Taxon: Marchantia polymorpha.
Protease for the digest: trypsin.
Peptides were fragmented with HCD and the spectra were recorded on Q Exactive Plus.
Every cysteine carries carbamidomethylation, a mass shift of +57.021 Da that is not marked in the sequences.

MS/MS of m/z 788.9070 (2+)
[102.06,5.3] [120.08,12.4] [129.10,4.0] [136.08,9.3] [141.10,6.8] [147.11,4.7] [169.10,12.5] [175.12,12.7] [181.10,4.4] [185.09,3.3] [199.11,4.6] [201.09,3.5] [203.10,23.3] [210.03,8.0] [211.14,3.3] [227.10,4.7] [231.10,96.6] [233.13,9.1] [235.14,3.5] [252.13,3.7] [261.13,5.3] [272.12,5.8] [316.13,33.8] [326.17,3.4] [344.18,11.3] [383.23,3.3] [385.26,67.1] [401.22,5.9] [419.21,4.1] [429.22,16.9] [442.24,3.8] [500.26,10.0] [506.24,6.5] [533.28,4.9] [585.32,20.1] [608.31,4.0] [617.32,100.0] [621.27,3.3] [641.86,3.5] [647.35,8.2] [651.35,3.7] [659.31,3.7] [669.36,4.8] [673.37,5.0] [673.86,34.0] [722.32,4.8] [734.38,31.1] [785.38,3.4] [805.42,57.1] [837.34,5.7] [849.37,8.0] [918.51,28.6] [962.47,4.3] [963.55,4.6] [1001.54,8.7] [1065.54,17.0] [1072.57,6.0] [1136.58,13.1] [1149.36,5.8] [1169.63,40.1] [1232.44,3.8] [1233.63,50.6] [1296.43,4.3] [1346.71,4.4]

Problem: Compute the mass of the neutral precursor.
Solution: 1575.799 Da; that is (m/z − 1.00728) times 2.

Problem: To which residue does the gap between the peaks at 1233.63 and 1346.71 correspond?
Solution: The gap amounts to 113.08; the matching residue is leucine or isoleucine (L/I) at residue mass 113.08.

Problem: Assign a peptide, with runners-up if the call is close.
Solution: TELPAM[Oxidation]IASFDPIR
Estimated probability: 99%

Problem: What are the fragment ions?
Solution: y11(2+) (617.32); b2 (231.10); y3 (385.26); y7 (805.42); y11 (1233.63); y11-CH4SO (1169.63); y12(2+) (673.86); internal-PAM[Oxidation] (316.13); y6 (734.38); y8 (918.51); a2 (203.10); y11-CH4SO(2+) (585.32); y9 (1065.54); internal-LPAM[Oxidation] (429.22); y10 (1136.58); y1 (175.12); internal-PA (169.10); imm(F) (120.08); b3 (344.18); internal-PAM[Oxidation]IA (500.26); internal-M[Oxidation]I-CO (233.13); y9-CH4SO (1001.54); y5 (647.35); internal-PA-CO (141.10); imm(E) (102.06); internal-M[Oxidation]I (261.13); y9(2+) (533.28); y12 (1346.71); y11-H2O(2+) (608.31); b6 (659.31); y12-CH4SO(2+) (641.86); b3-H2O (326.17); internal-LP (211.14)

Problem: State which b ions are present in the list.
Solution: b2, b3 and b6.

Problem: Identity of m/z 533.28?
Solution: Peak m/z 533.28 -> y9(2+): the last 9 residues (MIASFDPIR), charge 2+.

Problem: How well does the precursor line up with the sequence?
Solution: The deviation from the calculated m/z of 788.9056 is +1.8 ppm.